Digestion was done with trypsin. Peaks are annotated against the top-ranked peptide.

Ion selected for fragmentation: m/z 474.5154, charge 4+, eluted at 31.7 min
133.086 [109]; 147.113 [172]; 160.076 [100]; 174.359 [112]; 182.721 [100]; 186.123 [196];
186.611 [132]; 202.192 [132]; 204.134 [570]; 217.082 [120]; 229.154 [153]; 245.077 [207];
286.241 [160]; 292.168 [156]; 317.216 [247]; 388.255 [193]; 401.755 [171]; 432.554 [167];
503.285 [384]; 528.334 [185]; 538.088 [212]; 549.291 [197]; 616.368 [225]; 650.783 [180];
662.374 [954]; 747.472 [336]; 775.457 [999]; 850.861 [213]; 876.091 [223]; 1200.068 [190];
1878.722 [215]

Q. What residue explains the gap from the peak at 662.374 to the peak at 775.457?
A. The interval measures 113.083 and matches leucine or isoleucine (L/I), residue mass 113.084.

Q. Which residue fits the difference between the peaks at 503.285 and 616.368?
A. The spacing of 113.083 matches leucine or isoleucine (L/I), whose residue mass is 113.084.

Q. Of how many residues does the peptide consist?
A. Residues: 17.

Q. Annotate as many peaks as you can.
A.
  147.113 y1
  204.134 y2
  317.216 y3
  388.255 y4
  503.285 y5
  616.368 y6
  549.291 b5
  662.374 b6
  775.457 b7
  186.123 y2-H2O
  747.472 a7
  217.082 internal DE-CO
  245.077 internal DE

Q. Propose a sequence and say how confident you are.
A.
1. RHAPSIIFIDEIDALGK 0.99

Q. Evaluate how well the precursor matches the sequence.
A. Calculation gives m/z 474.5151, hence an error of +0.7 ppm.

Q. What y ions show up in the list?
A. y1, y2, y3, y4, y5 and y6.

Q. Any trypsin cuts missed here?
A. 1, on the C-terminal side of R1.

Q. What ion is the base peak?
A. m/z 775.457: b7, the first 7 residues (RHAPSII), charge 1+.